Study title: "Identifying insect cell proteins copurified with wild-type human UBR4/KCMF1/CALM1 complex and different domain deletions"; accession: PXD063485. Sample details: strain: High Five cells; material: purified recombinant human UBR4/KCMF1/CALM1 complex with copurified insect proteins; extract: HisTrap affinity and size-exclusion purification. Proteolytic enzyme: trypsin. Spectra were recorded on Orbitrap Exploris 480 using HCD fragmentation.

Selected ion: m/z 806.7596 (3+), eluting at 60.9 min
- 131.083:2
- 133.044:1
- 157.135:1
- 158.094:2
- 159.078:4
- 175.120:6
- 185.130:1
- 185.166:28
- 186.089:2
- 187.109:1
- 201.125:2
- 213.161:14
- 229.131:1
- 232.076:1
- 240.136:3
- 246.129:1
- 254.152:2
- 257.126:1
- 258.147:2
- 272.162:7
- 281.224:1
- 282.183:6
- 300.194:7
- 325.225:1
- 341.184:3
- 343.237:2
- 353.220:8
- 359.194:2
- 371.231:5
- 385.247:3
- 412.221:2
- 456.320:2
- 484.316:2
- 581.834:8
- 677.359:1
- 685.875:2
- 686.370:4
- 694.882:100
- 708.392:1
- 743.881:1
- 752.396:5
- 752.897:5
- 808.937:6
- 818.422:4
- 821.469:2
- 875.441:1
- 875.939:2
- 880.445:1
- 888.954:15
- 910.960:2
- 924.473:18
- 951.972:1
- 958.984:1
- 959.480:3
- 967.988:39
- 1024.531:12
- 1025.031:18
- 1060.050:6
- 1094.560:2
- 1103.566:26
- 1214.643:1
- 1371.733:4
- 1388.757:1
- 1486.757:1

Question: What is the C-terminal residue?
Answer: Residue: arginine (R).

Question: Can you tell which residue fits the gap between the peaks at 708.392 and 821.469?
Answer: The gap amounts to 113.077; the matching residue is leucine or isoleucine (L/I) at residue mass 113.084.

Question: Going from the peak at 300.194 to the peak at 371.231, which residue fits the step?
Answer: gap=71.037; residue=alanine (A); residue mass=71.037

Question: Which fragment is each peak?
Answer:
175.120  y1
708.392  y6
821.469  y7
581.834  y10++
1388.757  y12
694.882  y12++
752.396  y13++
808.937  y14++
888.954  y15++
924.473  y16++
967.988  y17++
1024.531  y18++
1060.050  y19++
1103.566  y20++
213.161  b2
300.194  b3
371.231  b4
484.316  b5
158.094  y1-NH3
229.131  y2-NH3
1371.733  y12-NH3
685.875  y12-H2O++
686.370  y12-NH3++
1486.757  y13-NH3
743.881  y13-NH3++
880.445  y15-NH3++
958.984  y17-H2O++
959.480  y17-NH3++
1094.560  y20-H2O++
282.183  b3-H2O
353.220  b4-H2O
185.166  a2
343.237  a4
456.320  a5
131.083  int(SA-CO)
157.135  int(AL-CO)
159.078  int(SA)
185.130  int(AL)
186.089  int(GQ)
187.109  int(VS)
201.125  int(LS)
232.076  int(AC[+57.0215])
240.136  int(VSA-H2O)
254.152  int(SAL-H2O)
258.147  int(VSA)
272.162  int(SAL)
359.194  int(SALS)
133.044  Imm-C(cam)
752.897  y13++ 13C
1025.031  y18++ 13C

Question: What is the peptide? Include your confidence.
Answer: LVSALSAC[+57.0215]LDPEGQRLFMAIAR (prob. 99%)

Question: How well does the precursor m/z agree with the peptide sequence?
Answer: The expected m/z is 806.7593, making the error +0.4 ppm.

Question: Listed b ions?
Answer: b2, b3, b4 and b5.

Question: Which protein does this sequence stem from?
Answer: Protein LSM12 homolog A-like (LOC113491639, A0A7E5V8A1), residues 101 to 122.